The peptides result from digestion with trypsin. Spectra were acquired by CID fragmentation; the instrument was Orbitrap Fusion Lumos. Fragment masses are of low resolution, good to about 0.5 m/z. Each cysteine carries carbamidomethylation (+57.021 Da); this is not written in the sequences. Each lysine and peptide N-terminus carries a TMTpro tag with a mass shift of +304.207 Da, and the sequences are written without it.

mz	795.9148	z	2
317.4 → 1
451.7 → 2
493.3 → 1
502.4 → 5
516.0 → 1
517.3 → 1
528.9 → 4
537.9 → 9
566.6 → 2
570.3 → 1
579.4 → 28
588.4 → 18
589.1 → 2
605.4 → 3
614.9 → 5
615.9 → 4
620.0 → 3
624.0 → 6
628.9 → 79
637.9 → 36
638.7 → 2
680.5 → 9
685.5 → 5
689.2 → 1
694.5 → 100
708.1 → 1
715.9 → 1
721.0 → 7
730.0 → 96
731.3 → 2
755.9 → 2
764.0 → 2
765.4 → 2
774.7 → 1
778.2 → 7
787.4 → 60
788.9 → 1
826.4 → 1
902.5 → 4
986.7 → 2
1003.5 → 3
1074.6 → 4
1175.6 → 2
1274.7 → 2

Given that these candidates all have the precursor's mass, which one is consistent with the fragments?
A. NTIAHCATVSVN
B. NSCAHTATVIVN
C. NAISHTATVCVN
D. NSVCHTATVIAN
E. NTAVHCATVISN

Answer: D
b and y ions matched in the spectrum: 2 for A, 4 for B, 4 for C, 19 for D and 3 for E.

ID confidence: very high, 99%
Annotated peaks:
mz,ion
502.4,b6²⁺
517.3,y5
537.9,b7²⁺
579.4,b8-H2O²⁺
588.4,y6 or b3-NH3
605.4,b3
628.9,b9-H2O²⁺
637.9,b9²⁺
694.5,b10²⁺
730.0,b11²⁺
765.4,b4
787.4,parent-H2O²⁺
902.5,b5
1003.5,b6
1074.6,b7
1175.6,b8
1274.7,b9